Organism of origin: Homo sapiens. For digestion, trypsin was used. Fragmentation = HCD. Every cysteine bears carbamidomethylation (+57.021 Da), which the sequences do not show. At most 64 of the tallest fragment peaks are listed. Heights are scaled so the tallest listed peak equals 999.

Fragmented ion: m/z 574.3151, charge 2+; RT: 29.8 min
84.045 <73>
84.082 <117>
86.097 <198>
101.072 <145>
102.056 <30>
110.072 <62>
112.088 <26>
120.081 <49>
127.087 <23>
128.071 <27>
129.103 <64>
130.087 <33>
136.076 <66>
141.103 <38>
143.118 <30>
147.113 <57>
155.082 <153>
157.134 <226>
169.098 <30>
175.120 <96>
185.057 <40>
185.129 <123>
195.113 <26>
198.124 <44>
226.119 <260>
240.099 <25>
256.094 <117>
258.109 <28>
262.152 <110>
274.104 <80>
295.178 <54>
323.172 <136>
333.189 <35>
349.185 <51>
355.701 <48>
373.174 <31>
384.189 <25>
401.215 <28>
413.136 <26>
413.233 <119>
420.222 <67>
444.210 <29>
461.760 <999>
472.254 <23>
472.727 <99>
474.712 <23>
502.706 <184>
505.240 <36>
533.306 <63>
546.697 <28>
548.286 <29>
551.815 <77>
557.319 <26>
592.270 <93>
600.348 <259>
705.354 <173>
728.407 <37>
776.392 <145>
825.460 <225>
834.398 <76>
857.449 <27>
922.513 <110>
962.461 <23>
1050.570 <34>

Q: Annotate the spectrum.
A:
immonium Q-NH3: 84.05
immonium Q: 101.07
immonium R-NH3: 112.09
a2: 127.09
internal-AP-CO: 141.10
b2: 155.08
internal-AP: 169.10
y1: 175.12
internal-PP: 195.11
a3: 198.12
b3: 226.12
a4: 295.18
b4: 323.17
y3: 333.19
y7-H2O²⁺: 355.70
y8²⁺: 413.23
b5: 420.22
y9²⁺: 461.76
b6: 548.29
y6: 600.35
y7: 728.41
y8: 825.46
y9: 922.51
y11: 1050.57

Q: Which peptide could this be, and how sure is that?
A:
#1 PGAPPQPAVSAR (0.99)